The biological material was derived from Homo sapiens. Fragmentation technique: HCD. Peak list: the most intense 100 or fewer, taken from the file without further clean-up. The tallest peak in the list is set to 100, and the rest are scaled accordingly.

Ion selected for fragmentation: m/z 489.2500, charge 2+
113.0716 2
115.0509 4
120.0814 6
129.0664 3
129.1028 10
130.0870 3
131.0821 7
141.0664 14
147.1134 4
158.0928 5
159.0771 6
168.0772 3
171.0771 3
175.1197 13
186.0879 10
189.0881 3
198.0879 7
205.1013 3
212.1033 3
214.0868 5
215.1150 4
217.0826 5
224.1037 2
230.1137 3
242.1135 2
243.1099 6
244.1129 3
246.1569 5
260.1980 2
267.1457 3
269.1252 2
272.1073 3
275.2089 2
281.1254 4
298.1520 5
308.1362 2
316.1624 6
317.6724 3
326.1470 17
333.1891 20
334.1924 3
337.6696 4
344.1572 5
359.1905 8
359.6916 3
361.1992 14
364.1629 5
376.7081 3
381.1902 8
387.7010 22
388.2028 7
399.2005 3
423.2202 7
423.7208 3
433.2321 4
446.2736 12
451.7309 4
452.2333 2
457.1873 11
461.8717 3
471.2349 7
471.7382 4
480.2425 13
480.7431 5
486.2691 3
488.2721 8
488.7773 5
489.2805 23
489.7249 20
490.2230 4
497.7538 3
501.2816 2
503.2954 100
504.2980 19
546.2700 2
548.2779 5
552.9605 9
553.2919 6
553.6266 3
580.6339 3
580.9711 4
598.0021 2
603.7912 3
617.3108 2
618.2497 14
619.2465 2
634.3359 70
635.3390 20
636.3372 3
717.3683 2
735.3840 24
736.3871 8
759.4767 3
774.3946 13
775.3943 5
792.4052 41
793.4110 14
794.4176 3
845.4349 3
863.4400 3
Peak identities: 175.1197 (y1); 246.1569 (y2); 333.1891 (y3); 446.2736 (y4); 503.2954 (y5); 634.3359 (y6); 317.6724 (y6^2+); 735.3840 (y7); 792.4052 (y8); 863.4400 (y9); 115.0509 (b2); 186.0879 (b3); 243.1099 (b4); 344.1572 (b5); 316.1624 (y3-NH3); 486.2691 (y5-NH3); 617.3108 (y6-NH3); 717.3683 (y7-H2O); 359.1905 (y7-H2O^2+); 774.3946 (y8-H2O); 387.7010 (y8-H2O^2+); 845.4349 (y9-H2O); 423.2202 (y9-H2O^2+); 451.7309 (y10-H2O^2+); 168.0772 (b3-H2O); 326.1470 (b5-H2O); 457.1873 (b6-H2O); 158.0928 (a3); 215.1150 (a4); 480.2425 (precursor-H2O^2+); 129.0664 (int(GA)); 131.0821 (int(GT-CO)); 141.0664 (int(GT-H2O)); 159.0771 (int(GT)); 212.1033 (int(AGT-H2O)); 230.1137 (int(AGT)); 334.1924 (y3 13C); 359.6916 (y7-H2O^2+ 13C); 388.2028 (y8-H2O^2+ 13C); 423.7208 (y9-H2O^2+ 13C); 452.2333 (y10-H2O^2+ 13C); 480.7431 (precursor-H2O^2+ 13C); 504.2980 (y5 13C); 635.3390 (y6 13C); 636.3372 (y6 13C2); 736.3871 (y7 13C); 775.3943 (y8-H2O 13C); 793.4110 (y8 13C); 794.4176 (y8 13C2)
Top hit: GGAGTMGLSAR
Posterior probability: 90%
Not ruled out: none found
Modified residues: none | Chemical formula: C38H68N14O14S | Calculated monoisotopic mass: 976.4760 Da | Matched intensity: 69% | Bond coverage: 9 of 10 | Observed mass: 976.485 Da | Residues the ladder does not order: none